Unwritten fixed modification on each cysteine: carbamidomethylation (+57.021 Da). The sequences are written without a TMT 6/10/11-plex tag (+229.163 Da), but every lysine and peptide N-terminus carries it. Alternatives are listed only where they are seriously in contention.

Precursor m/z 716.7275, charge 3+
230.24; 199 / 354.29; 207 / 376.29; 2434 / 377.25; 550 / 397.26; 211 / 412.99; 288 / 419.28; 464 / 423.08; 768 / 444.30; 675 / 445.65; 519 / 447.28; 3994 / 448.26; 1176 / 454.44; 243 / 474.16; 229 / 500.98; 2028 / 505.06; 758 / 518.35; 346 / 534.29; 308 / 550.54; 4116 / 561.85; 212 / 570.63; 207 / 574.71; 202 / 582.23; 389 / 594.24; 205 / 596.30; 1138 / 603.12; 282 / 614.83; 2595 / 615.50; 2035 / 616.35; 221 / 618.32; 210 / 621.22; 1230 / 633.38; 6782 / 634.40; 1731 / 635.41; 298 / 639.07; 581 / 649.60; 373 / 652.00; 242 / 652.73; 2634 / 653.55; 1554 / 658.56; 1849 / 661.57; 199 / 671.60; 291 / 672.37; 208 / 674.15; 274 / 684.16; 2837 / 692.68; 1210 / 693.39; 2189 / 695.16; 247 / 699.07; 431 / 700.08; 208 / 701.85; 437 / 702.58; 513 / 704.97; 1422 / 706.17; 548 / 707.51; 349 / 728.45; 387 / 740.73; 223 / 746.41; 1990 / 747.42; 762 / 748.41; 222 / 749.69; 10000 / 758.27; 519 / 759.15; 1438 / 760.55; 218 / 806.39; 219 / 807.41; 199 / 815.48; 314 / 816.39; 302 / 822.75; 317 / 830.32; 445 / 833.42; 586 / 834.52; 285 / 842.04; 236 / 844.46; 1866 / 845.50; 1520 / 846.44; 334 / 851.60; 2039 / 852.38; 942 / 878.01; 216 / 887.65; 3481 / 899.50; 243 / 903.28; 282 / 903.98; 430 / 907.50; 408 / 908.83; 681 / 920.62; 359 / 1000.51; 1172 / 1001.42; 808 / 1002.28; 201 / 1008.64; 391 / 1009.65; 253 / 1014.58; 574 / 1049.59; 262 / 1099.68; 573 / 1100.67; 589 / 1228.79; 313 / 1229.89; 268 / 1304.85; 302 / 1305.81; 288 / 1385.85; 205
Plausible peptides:
#1 MSPDVAGLVESSIN(+0.98)AAK	0.98
PTMs: deamidation on N14
Elemental formula: C87[13C]8H160N20[15N]2O31S
Matched intensity: 50%
Bonds covered: 10 of 16
From protein: Aminoacyl-histidine dipeptidase (PAPYR_4967, A0ABQ8UIW2)
Protein positions: 343-359
Organism: Paratrimastix pyriformis
Stretches of unproven order: M1-A6, G7-L8
Peak labels:
749.69 → b13-H2O²⁺
633.38 → y4
550.54 → b9²⁺
447.28 → y2
614.83 → b10²⁺
376.29 → y1
851.60 → b15²⁺
500.98 → b8²⁺
746.41 → y5
658.56 → b11²⁺
634.40 → y4+i
1000.51 → b8
1001.42 → b8+i
747.42 → y5+i
833.42 → y6
1099.68 → b9
377.25 → y1+i
830.32 → b6
701.85 → b12²⁺
728.45 → y5-H2O
920.62 → y7
518.35 → y3
815.48 → y6-H2O
834.52 → y6+i
1049.59 → y8

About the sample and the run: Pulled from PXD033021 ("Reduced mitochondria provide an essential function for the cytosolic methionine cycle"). The specimen is from Paratrimastix pyriformis. The sample: material: cells; tmt channels: differential centrifugation subcellular fractions (LOPIT). Enzymatic digestion was performed using trypsin. Recorded with CID fragmentation (instrument: Orbitrap Fusion). MS2 resolution: low (0.5 m/z tolerance).